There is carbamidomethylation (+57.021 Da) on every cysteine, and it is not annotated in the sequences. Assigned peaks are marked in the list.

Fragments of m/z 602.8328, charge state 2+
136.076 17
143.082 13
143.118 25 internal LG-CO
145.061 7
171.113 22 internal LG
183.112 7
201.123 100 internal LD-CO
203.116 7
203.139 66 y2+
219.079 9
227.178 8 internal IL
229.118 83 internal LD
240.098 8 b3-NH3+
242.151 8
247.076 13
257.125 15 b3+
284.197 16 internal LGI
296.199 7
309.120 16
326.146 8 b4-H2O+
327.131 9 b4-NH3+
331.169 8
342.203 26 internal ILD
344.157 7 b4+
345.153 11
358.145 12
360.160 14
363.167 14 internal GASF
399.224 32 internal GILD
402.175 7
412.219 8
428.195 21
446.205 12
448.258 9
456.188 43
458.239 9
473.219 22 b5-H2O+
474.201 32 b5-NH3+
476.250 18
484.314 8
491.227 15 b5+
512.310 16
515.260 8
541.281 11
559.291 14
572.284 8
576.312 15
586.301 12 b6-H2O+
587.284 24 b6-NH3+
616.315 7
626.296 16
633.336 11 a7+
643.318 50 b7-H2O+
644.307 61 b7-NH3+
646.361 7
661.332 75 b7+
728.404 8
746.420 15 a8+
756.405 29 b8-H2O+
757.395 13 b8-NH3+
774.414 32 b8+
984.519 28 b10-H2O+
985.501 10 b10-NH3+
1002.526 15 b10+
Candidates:
* QGASFLGILDIA (confidence 0.50)
* QGASFIGILDIA (confidence 0.50)

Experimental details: Taxon: Homo sapiens. Experimental condition: strain: HEK293T; material: cells; genotype: overexpression of GFP-USF2; treatment: GFP-Trap pull-down (bait GFP-USF2); extract: GFP-Trap eluate. Proteins were digested with trypsin. The mass spectrometer used was Orbitrap Exploris 240, with HCD as the fragmentation method.